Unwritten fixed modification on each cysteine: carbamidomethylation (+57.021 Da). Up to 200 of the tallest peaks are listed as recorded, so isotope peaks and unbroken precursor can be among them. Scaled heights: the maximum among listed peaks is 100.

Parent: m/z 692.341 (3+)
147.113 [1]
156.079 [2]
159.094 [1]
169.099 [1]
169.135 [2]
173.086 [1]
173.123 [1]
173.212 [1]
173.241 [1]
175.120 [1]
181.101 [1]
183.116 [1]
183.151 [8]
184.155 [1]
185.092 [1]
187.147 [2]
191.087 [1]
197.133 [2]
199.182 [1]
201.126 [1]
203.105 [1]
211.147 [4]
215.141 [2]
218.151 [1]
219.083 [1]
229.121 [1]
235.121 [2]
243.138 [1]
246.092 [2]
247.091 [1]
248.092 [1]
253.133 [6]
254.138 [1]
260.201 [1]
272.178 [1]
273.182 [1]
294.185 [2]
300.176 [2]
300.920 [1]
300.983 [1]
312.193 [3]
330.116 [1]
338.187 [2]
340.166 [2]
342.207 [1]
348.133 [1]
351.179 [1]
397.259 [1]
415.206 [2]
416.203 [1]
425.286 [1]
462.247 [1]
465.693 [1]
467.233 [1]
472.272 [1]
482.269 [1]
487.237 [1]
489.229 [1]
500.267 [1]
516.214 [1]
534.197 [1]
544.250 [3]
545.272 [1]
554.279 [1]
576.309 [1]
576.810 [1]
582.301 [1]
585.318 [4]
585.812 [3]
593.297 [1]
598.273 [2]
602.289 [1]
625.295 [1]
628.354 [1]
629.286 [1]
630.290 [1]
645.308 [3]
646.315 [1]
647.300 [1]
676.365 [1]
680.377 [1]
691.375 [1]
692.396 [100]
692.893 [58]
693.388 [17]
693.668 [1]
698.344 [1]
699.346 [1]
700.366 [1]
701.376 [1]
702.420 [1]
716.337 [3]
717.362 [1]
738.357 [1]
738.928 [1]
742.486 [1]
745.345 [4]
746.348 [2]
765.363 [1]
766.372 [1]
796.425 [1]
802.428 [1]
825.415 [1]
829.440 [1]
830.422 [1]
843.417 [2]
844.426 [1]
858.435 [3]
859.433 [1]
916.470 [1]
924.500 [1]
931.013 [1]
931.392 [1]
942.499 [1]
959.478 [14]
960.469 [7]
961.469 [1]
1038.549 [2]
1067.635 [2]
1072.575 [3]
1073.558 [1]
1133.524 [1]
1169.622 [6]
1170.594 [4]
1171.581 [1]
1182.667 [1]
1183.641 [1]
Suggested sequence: IWDMTPVVGCSLATGFSPH - very high
Modifications: only the fixed ones | Chemical formula: C93H139N23O27S2 | Matched intensity: 13% | Bonds covered: 14 of 18 | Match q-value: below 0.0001 | Protein match: WD repeat and FYVE domain-containing protein 1 (WDFY1, Q8IWB7) | Position in protein: 392-410 | Observed mass: 2074.001 Da
Peak identities: 156.079 (y1) | 253.133 (y2) | 340.166 (y3) | 487.237 (y4) | 544.250 (y5) | 645.308 (y6) | 716.337 (y7) | 829.440 (y8) | 415.206 (y8²⁺) | 916.470 (y9) | 1133.524 (y11) | 765.363 (y15²⁺) | 300.176 (b2) | 647.300 (b5) | 843.417 (b7) | 942.499 (b8) | 235.121 (y2-H2O) | 698.344 (y7-H2O) | 629.286 (b5-H2O) | 825.415 (b7-H2O) | 272.178 (a2) | 416.203 (internal-VVGC) | 159.094 (W immonium) | 254.138 (y2 13C) | 273.182 (a2 13C) | 630.290 (b5-H2O 13C) | 646.315 (y6 13C) | 699.346 (y7-H2O 13C) | 844.426 (b7 13C)
Probable co-eluting peptide: LTPITIFMEYR/2 at m/z 692.38, with 175.120 (y1) | 215.141 (b2) | 312.193 (b3) | 338.187 (y2) | 467.233 (y3) | 598.273 (y4) | 745.345 (y5) | 959.478 (y7) | 1169.622 (y9)

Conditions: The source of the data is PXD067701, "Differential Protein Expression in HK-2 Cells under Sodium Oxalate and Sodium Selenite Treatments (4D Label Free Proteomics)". Material from Homo sapiens was analysed. Experimental condition: strain: HK-2; material: cells. Digest: trypsin. Instrument: Q Exactive; fragmentation: HCD.